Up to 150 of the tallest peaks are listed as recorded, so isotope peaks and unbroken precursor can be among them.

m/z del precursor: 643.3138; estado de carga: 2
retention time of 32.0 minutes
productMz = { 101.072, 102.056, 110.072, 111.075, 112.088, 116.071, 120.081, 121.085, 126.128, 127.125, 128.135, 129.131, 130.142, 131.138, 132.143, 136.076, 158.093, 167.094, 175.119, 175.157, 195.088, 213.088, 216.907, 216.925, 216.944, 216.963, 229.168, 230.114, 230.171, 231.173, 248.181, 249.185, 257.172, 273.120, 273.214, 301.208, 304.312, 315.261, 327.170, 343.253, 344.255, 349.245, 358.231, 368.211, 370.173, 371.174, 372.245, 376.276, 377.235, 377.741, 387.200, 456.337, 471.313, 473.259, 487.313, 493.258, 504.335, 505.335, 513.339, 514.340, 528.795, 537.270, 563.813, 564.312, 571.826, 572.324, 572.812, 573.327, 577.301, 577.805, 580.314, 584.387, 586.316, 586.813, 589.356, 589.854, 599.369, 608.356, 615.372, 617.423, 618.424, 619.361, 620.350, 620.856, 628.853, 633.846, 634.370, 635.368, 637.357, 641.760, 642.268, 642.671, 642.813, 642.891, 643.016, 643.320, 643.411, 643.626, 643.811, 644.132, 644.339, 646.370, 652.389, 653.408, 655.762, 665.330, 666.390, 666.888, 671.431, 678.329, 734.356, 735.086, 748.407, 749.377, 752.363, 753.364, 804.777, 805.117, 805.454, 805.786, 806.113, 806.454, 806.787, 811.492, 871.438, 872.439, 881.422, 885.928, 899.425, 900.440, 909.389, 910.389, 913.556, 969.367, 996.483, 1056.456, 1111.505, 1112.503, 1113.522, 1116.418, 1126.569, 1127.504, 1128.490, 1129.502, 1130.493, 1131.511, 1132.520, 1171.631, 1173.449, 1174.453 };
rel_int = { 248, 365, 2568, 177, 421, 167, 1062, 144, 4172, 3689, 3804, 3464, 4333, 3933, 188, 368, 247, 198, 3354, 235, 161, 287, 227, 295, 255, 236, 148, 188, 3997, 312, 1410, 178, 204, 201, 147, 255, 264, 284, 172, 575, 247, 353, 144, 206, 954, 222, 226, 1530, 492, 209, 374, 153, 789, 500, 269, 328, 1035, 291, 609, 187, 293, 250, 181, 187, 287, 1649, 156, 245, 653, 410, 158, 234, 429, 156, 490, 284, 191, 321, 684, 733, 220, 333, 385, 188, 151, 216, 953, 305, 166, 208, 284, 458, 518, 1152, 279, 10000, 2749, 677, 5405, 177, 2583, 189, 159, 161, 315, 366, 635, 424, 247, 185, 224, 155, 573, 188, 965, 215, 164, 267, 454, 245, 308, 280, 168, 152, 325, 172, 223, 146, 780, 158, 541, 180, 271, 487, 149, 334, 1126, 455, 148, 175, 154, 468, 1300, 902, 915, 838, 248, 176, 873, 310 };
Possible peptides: {"[TMT6plex]-FC[Carbamidomethyl]AGSFPDR": "99%"}
Modifications: a TMT 6/10/11-plex tag on the N-terminus and carbamidomethylation on C2 | Elemental formula: C54[13C]4H85N14[15N]O16S | Backbone bonds with an ion: 8 of 8 | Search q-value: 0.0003 | Measured neutral mass: 1284.613 Da | Stretches of unproven order: none
Peak labels: 643.32 precursor++; 130.14 tag reporter; 126.13 tag reporter; 230.17 tag ion; 131.14 tag reporter; 128.14 tag reporter; 127.13 tag reporter; 129.13 tag reporter; 175.12 y1+; 1111.51 b8+; 120.08 imm(F); 752.36 b5+; 370.17 y3-NH3+; 899.43 b6+; 909.39 y8+; 377.24 b1+; 1112.50 b8+ isotope; 112.09 imm(R-NH3); 387.20 y3+; 665.33 b4+; 349.25 a1+; 871.44 a6+; 231.17 tag ion isotope; 537.27 b2+; 158.09 y1-NH3+; 734.36 b5-H2O+; 881.42 b6-H2O+; 371.17 y3-NH3+ isotope; 753.36 b5+ isotope; 273.12 y2-NH3+; 132.14 tag reporter isotope; 678.33 y6+; 910.39 y8+ isotope; 872.44 a6+ isotope; 580.31 a3+; 996.48 b7+; 121.09 imm(F) isotope

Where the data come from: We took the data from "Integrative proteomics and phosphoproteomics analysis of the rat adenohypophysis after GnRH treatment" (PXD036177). The sample was sourced from Rattus norvegicus. Sample conditions: material: adenohypophysis; multiplexed conditions: negative control and GnRH (gonadorelin) treated. The peptides come from proteins digested with trypsin. Run on Q Exactive HF, fragmented with HCD.